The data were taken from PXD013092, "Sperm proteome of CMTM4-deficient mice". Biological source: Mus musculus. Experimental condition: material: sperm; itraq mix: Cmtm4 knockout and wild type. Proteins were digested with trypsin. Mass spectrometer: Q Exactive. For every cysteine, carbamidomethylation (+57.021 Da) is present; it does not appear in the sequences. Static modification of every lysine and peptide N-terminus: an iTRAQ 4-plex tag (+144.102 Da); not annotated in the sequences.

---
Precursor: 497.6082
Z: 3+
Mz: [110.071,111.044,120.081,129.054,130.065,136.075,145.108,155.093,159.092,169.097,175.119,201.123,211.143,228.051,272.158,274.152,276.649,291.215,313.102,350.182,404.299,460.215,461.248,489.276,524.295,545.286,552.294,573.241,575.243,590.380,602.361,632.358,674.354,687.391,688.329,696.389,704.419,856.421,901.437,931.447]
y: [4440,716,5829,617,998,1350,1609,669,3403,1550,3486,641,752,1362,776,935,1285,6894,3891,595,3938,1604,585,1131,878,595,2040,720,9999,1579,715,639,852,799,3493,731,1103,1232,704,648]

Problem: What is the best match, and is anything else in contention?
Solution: EADDIVNWLK - 0.99

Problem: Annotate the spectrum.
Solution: 291.215 = y1, 404.299 = y2, 590.380 = y3, 704.419 = y4, 274.152 = b1, 460.215 = b3, 575.243 = b4, 688.329 = b5, 901.437 = b7, 687.391 = y4-NH3, 159.092 = immonium W, 145.108 = whole tag

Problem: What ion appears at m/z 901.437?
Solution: The ion b7 gives the peak at m/z 901.437; it corresponds to the first 7 residues (EADDIVN), charge 1+.

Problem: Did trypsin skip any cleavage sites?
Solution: No missed sites.

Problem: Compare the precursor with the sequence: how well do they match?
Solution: Error +0.5 ppm vs. calculated m/z 497.6080.